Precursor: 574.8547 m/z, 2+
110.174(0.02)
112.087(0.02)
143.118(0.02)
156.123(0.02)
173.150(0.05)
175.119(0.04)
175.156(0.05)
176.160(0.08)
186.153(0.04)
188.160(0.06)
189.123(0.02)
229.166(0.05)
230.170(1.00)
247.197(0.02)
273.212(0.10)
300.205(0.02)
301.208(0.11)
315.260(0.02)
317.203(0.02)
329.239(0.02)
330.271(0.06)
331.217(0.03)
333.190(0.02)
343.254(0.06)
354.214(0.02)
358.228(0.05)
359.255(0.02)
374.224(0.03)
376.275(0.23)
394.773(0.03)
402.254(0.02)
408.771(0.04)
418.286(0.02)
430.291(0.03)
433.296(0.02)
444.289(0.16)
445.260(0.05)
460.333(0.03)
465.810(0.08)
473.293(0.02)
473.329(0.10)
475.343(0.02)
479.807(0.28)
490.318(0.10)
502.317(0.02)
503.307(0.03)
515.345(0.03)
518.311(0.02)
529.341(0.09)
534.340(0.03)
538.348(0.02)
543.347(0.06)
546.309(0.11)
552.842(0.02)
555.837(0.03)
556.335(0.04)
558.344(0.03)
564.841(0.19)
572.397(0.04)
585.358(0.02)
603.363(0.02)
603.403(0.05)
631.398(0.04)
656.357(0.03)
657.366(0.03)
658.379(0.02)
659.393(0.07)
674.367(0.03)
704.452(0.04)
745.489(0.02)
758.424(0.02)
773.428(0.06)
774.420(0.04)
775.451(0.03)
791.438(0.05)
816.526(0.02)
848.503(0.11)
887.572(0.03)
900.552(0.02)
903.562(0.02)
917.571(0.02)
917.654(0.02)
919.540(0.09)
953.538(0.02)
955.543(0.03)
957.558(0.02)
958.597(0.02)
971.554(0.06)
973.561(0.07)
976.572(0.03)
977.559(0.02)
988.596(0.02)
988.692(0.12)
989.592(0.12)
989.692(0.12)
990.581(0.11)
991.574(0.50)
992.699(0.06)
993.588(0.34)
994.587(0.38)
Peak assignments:
y1: 376.28
y2: 490.32
y3: 603.40
y4: 704.45
y6: 848.50
b1: 301.21
b2: 358.23
b3: 445.26
b4: 546.31
b5: 659.39
b6: 773.43
y2-NH3: 473.29
a1: 273.21
a4: 518.31
a5: 631.40
whole tag: 230.17
b6 M+1: 774.42
Shortlist: {"[TMT6plex]-AGSTINK[TMT6plex]": 0.99}
Monoisotopic mass: 1147.6967 Da
Matched intensity: 31%
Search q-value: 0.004
Species: Synechococcus elongatus
Residues the ladder does not order: none

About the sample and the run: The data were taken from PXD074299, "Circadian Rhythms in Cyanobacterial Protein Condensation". This sample is of Synechococcus elongatus PCC 7942 = FACHB-805 origin. Sample details: strain: PCC 7942; time: dusk; extract: soluble supernatant fraction. The digesting enzyme was trypsin. MS/MS on Orbitrap Fusion Lumos, fragmentation by HCD.